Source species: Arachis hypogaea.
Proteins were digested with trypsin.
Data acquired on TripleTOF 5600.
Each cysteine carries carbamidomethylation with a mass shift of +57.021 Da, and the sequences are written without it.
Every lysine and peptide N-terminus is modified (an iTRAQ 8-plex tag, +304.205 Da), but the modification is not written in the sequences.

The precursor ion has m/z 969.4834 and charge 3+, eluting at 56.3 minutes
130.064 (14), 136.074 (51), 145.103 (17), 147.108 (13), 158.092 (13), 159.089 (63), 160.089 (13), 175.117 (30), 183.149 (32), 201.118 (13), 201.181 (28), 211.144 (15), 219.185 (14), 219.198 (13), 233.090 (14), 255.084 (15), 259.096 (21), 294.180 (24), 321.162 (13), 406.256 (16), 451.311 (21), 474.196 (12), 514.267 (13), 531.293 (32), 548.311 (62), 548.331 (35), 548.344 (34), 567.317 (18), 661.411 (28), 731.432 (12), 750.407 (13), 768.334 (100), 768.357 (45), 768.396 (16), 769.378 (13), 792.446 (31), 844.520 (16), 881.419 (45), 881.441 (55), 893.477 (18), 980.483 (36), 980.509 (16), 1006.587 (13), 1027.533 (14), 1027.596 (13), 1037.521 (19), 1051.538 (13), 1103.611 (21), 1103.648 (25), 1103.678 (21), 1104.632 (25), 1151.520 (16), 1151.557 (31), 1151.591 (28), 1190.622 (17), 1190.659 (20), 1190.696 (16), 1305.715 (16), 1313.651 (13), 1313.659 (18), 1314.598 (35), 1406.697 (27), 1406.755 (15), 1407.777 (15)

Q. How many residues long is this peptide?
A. Residues: 22.

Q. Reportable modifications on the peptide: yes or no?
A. No reportable modification.

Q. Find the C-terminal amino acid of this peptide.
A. Arginine, symbol R.

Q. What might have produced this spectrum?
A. TCSDIVGNYWTDSPLTMLPIYR, probability 0.99

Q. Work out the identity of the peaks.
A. 159.089 imm(W); 548.311 y4+; 881.441 b5+; 136.074 imm(Y); 768.357 b4+; 531.293 y4-NH3+; 792.446 y6+; 1151.557 b8+; 175.117 y1+; 661.411 y5+; 1103.611 y9+; 1190.659 y10+; 1037.521 b7+; 893.477 y7+; 980.509 b6+; 406.256 b1+; 1406.755 y12+; 321.162 y2-NH3+; 1006.587 y8+; 158.092 y1-NH3+

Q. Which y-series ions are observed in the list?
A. y1, y4, y5, y6, y7, y8, y9, y10 and y12.

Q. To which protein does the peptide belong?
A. Carboxypeptidase (Ahy_A09g041493, A0A445BD24), residues 345 to 366; it is shared, with other genes numbering 1.

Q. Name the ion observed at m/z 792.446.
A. Ion: y6+. m/z: 792.446. Corresponds to the last 6 residues (MLPIYR), charge 1+.